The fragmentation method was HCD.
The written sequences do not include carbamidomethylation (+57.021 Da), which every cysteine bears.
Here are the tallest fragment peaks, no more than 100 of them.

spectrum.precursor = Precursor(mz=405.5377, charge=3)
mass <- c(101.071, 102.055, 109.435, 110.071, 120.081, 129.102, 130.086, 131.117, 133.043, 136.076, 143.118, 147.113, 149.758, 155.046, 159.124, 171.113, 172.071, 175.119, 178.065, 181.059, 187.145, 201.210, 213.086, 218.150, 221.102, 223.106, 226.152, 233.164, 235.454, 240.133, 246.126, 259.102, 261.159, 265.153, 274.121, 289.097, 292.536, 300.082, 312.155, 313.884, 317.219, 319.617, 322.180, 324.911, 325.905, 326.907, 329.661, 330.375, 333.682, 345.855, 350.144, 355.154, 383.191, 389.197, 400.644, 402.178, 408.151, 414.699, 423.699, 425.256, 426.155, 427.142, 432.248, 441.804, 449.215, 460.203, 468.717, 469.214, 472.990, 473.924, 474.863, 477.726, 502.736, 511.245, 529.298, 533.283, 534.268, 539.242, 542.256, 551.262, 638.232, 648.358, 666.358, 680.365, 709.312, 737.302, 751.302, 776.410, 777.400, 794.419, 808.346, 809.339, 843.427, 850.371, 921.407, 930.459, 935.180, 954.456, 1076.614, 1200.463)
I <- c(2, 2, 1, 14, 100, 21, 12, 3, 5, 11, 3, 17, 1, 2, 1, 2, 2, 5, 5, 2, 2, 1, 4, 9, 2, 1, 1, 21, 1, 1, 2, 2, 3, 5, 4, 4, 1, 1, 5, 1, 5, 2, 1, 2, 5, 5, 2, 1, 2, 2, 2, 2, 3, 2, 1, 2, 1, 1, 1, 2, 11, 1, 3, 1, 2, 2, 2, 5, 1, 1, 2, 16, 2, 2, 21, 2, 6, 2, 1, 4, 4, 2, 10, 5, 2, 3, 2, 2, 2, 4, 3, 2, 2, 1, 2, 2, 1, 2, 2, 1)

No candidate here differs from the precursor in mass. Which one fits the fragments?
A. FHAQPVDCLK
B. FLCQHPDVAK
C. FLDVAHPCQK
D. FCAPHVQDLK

Choose B, FLCQHPDVAK.

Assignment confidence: 99%
Labelled peaks: immonium Q (101.071), immonium H (110.071), immonium F (120.081), y1-H2O (129.102), y1-NH3 (130.086), immonium C(cam) (133.043), int(VA-CO) (143.118), y1 (147.113), int(VA) (171.113), int(PD) (213.086), y2 (218.150), a2 (233.164), int(LC-CO) (246.126), b2 (261.159), y5 2+ (265.153), int(LC) (274.121), int(CQ) (289.097), int(PDV) (312.155), y3 (317.219), y6 2+ (333.682), int(HPD) (350.144), int(PDVA) (383.191), y7-NH3 2+ (389.197), int(LCQ) (402.178), int(CQH) (426.155), y4 (432.248), int(HPDV) (449.215), y8-H2O 2+ (468.717), y8-NH3 2+ (469.214), y8 2+ (477.726), y5 (529.298), y9 2+ (534.268), int(LCQH) (539.242), y6 (666.358), y7-H2O (776.410), y7 (794.419), y8 (954.456)